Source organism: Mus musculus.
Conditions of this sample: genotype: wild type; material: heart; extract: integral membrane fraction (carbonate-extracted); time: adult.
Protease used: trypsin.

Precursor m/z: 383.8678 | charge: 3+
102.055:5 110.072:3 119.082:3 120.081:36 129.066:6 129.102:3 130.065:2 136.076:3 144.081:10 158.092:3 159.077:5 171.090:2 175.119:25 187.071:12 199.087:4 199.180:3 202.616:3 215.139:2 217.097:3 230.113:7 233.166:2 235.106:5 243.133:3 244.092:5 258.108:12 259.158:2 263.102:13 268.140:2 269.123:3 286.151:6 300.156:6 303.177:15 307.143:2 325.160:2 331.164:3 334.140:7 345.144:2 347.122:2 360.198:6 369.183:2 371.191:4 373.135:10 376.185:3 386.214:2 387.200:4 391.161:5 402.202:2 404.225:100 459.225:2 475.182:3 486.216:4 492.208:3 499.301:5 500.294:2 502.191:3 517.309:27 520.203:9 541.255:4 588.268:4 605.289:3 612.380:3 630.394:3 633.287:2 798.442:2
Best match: FDAGELITQR (confident)
PTMs: none
Elemental formula: C50H80N14O17
Backbone bonds with an ion: 8 of 9
Observed mass: 1148.582 Da
Fragment ions:
404.23	y3
120.08	immonium F
517.31	y4
175.12	y1
303.18	y2
263.10	b2
258.11	internal AGE
187.07	internal DA
373.14	internal DAGE
520.20	b5
230.11	internal TQ
334.14	b3
286.15	y2-NH3
129.07	internal AG
300.16	internal GEL
102.06	immonium E
499.30	y4-H2O
235.11	a2
244.09	internal DAG
391.16	b4
159.08	internal DA-CO
371.19	internal AGEL
387.20	y3-NH3
243.13	internal EL
630.39	y5
502.19	b5-H2O
202.62	y3²⁺
492.21	a5
158.09	y1-NH3
605.29	a6
612.38	y5-H2O
633.29	b6
798.44	y7-H2O
215.14	internal IT
259.16	y4²⁺
386.21	y3-H2O